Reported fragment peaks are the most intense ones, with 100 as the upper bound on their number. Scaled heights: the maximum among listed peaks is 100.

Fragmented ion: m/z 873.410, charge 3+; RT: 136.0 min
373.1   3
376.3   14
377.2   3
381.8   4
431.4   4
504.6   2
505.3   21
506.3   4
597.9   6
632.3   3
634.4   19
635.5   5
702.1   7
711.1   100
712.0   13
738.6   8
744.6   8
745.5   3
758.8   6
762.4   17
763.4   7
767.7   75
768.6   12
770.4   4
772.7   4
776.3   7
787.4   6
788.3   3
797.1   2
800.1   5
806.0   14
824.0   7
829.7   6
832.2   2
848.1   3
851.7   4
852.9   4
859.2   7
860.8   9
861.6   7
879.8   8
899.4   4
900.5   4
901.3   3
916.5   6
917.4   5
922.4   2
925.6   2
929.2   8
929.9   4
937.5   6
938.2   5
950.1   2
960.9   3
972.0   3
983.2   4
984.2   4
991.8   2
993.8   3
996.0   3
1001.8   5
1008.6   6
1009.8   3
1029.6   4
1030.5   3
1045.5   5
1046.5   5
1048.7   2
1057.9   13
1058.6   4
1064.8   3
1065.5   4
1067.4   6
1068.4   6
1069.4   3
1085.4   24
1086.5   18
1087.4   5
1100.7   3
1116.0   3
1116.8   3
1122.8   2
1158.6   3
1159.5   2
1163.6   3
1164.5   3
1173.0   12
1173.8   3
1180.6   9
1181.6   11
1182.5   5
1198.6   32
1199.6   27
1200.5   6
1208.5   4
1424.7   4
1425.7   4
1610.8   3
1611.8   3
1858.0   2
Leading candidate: YTFNEDEGELPEWFVQEEK[TMT6plex], probability 99%
Molecular formula: C117[13C]4H169N24[15N]O40 | Calculated monoisotopic mass: 2617.2063 Da | Matched intensity: 62% | Backbone bonds with an ion: 10 of 18 | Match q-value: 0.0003 | Precursor neutral mass: 2617.208 Da | Order not shown by the fragments: Y1-D6, G8-E9, P11-E12, F14-V15
Fragment ions: y9^2+ at 711.1; y10^2+ at 767.7; b10 at 1198.6; b10 M+1 at 1199.6; b9 at 1085.4; y2 at 505.3; y3 at 634.4; b9 M+1 at 1086.5; y4 at 762.4; y1 at 376.3; b13^2+ at 806.0; b17^2+ at 1057.9; b10-17 at 1181.6; b10-18 at 1180.6; y12^2+ at 860.8; b15^2+ at 929.2; y4 M+1 at 763.4; b9-17 at 1068.4; y6 at 1008.6; b9-18 at 1067.4; b10-17 M+1 at 1182.5; y3 M+1 at 635.5; y4^2+ at 381.8; b12 at 1424.7; y2 M+1 at 506.3; b12 M+1 at 1425.7; b6 at 770.4; b7 at 899.4; b13 M+1 at 1611.8; y6 M+1 at 1009.8; b13 at 1610.8; b9-17 M+1 at 1069.4; y1 M+1 at 377.2

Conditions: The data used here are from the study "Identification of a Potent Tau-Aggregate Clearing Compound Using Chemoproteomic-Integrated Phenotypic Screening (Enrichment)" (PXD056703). Sample origin: Homo sapiens. Chemoproteomic target identification for a tau-aggregate clearing compound: SH-SY5Y cells were treated with photoaffinity/alkyne probe compounds with or without excess competitor compound, and probe-labelled proteins were enriched and quantified by TMT multiplexing. The study aims to find the protein targets (e.g. ER thioredoxin-domain proteins) that mediate tau aggregate clearance. Experimental condition: strain: SH-SY5Y; material: cell lysate; extract: streptavidin enrichment of probe-labelled proteins. The peptides result from digestion with trypsin. Tandem mass spectra were obtained on Orbitrap Fusion Lumos by means of CID fragmentation. Fragment tolerance: 0.5 m/z.